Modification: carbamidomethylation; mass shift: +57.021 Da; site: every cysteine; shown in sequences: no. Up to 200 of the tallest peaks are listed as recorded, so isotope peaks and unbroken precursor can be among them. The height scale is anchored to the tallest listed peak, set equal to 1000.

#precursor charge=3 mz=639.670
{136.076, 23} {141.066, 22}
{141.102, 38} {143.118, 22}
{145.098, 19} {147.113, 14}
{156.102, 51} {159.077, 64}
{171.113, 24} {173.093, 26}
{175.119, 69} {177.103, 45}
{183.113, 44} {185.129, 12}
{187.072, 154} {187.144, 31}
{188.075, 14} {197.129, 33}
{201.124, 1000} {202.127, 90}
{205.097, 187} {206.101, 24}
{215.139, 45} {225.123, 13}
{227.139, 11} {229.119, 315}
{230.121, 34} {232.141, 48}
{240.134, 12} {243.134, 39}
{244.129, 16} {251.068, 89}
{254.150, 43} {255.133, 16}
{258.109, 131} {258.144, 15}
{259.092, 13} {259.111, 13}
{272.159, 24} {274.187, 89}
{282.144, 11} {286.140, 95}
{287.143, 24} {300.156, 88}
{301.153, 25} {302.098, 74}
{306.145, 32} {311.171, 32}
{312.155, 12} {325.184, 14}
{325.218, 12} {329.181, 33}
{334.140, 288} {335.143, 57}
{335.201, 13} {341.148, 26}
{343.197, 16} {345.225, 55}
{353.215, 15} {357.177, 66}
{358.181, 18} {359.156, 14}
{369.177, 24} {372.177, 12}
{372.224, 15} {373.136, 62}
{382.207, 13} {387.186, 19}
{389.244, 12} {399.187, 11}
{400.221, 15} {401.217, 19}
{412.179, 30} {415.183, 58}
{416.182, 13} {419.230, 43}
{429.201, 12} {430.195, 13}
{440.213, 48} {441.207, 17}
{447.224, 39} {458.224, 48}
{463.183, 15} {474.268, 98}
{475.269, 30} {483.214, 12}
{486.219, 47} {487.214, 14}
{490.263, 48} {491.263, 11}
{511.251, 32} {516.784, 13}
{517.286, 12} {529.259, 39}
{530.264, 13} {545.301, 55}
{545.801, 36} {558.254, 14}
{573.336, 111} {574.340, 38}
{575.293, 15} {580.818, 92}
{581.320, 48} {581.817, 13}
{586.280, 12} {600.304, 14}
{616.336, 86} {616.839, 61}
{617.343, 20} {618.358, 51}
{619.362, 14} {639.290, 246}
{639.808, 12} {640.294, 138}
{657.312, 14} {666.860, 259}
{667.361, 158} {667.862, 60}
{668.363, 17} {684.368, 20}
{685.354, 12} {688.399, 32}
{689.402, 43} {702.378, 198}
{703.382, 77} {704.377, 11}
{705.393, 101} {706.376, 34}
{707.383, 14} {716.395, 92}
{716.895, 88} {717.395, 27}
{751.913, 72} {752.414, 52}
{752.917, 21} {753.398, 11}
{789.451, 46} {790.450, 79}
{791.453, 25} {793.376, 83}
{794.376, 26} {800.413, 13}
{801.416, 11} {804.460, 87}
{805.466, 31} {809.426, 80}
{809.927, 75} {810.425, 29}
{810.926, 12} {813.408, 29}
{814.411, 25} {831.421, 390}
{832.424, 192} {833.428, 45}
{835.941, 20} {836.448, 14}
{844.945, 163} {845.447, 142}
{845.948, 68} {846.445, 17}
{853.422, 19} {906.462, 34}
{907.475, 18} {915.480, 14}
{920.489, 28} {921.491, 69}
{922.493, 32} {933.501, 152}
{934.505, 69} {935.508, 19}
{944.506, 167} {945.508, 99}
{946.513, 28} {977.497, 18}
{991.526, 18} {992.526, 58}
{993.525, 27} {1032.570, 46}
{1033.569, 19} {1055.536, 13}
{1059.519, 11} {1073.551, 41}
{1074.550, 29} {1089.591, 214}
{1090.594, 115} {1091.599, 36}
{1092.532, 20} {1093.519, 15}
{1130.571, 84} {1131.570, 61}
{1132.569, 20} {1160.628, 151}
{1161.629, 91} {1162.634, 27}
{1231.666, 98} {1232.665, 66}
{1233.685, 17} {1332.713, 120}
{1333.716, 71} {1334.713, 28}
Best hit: DIADAVTAAGVEVSKSEVR [very high, 99%]
Modified residues: none
Chemical formula: C80H137N23O31
Theoretical neutral mass: 1915.9851 Da
Bond coverage: 16 of 18
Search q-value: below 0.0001
Protein's organism: Photorhabdus laumondii
Observed mass: 1915.988 Da
Ions assigned:
a2	201.12
b2	229.12
y13²⁺	666.86
y10	1089.59
y17²⁺	844.95
y13²⁺ M+1	667.36
internal-AD	187.07
y8	933.50
y11	1160.63
y17²⁺ M+1	845.45
internal-ADA	258.11
y13	1332.71
y10 M+1	1090.59
y6	705.39
y12	1231.67
internal-DAV	286.14
y11²⁺	580.82
y14²⁺	716.40
y11 M+1	1161.63
a2 M+1	202.13
y2	274.19
y14²⁺ M+1	716.90
b3	300.16
y7	804.46
y12²⁺	616.34
y16²⁺	809.43
y16²⁺ M+1	809.93
y15²⁺	751.91
y13 M+1	1333.72
y1	175.12
y8 M+1	934.51
y17²⁺ M+2	845.95
y12 M+1	1232.67
internal-ADAV	357.18
internal-AD-CO	159.08
y12²⁺ M+1	616.84
y13²⁺ M+2	667.86
b4	415.18
y10²⁺	545.30
y15²⁺ M+1	752.41
y5	618.36
y4	490.26
y11²⁺ M+1	581.32
a5	458.22
b5	486.22
y9	1032.57
y10 M+2	1091.60
y10²⁺ M+1	545.80
b2 M+1	230.12
y7 M+1	805.47
b17-H2O²⁺	813.41
y16²⁺ M+2	810.43
y13 M+2	1334.71
y11 M+2	1162.63
y14²⁺ M+2	717.40
internal-TA	173.09
internal-TAAG	301.15
a3	272.16
internal-DAV M+1	287.14
internal-AV	171.11
internal-AV-CO	143.12
y15²⁺ M+2	752.92
y17-H2O²⁺	835.94
y12²⁺ M+2	617.34
a4	387.19
y9 M+1	1033.57
y8 M+2	935.51
internal-TA-CO	145.10
internal-ADAV M+1	358.18
y17²⁺ M+3	846.45
y13²⁺ M+3	668.36
y12 M+2	1233.69
internal-TAA	244.13
internal-AVTA	343.20
b5 M+1	487.21
internal-AD M+1	188.08
y5 M+1	619.36
y17-H2O²⁺ M+1	836.45
b4 M+1	416.18
internal-ADA M+1	259.11
y11²⁺ M+2	581.82
y9²⁺	516.78
y9²⁺ M+1	517.29
internal-IA	185.13
y16²⁺ M+3	810.93
b3-H2O	282.14
y4 M+1	491.26
Probable second peptide in the scan: FGEIEEVELGR, charge 2, m/z 639.32; its peaks: b2 205.10, y2 232.14, b3 334.14, y3 345.23, b4 447.22, y4 474.27, y5 573.34, y6 702.38, y7 831.42, y8 944.51, y9 1073.55, y10 1130.57

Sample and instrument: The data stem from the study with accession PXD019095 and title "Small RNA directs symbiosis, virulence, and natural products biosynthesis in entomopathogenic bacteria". Species sampled: Photorhabdus laumondii. Enzymatic digestion was performed using trypsin. MS used: Q Exactive.